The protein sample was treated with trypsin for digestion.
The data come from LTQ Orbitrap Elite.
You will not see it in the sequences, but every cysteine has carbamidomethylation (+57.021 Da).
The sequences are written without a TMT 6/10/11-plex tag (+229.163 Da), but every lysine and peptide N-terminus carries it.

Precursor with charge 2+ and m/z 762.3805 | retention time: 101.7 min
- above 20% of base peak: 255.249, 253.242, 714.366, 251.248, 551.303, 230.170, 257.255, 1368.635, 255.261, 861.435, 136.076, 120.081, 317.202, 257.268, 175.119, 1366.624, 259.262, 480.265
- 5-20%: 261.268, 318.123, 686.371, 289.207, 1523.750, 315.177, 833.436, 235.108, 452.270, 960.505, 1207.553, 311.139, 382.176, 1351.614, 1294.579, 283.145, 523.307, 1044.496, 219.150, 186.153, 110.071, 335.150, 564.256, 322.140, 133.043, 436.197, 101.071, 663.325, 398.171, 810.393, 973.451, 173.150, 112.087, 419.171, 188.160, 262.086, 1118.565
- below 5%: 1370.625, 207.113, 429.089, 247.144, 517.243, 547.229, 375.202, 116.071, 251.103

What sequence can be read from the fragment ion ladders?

Precursor record: m/z 762.3805 | charge 2+ | neutral mass 1522.746 Da.

y series, C-terminal residue first, counted from water plus a proton (19.018):
y1 175.119: +156.101 = R
y2 335.150: +160.031 = C(+57.02)
y3 436.197: +101.047 = T
y4 564.256: +128.059 = Q
y5 663.325: +99.069 = V
y6 810.393: +147.068 = F
y7 973.451: +163.058 = Y
y8 1044.496: +71.045 = A
y9 1207.553: +163.057 = Y
Whole peptide (MH+) minus the last y ion: 316.20 = S with the terminal +229.16

b series, reading in from the N-terminus, initial value a proton (1.007):
b1 317.202: +316.195 = S with the terminal +229.16
b2 480.265: +163.063 = Y
b3 551.303: +71.038 = A
b4 714.366: +163.063 = Y
b5 861.435: +147.069 = F
b6 960.505: +99.070 = V

The matched peptide reads SYAYFVQTCR and has a calculated mass of 1522.744 Da.

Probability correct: 0.99
Interpreted peaks: 714.37: b(4) | 551.30: b(3) | 230.17: whole tag | 861.44: b(5) | 136.08: Y immonium | 120.08: F immonium | 317.20: b(1) | 175.12: y(1) | 480.27: b(2) | 318.12: y(2)-NH3 | 686.37: a(4) | 289.21: a(1) | 1523.75: precursor | 833.44: a(5) | 452.27: a(2) | 960.51: b(6) | 1207.55: y(9) | 382.18: internal AYF | 523.31: a(3) | 1044.50: y(8) | 335.15: y(2) | 564.26: y(4) | 133.04: C(cam) immonium | 436.20: y(3) | 101.07: Q immonium | 663.33: y(5) | 398.17: internal YAY | 810.39: y(6) | 973.45: y(7) | 112.09: R-NH3 immonium | 419.17: y(3)-NH3 | 547.23: y(4)-NH3 | 375.20: internal FVQ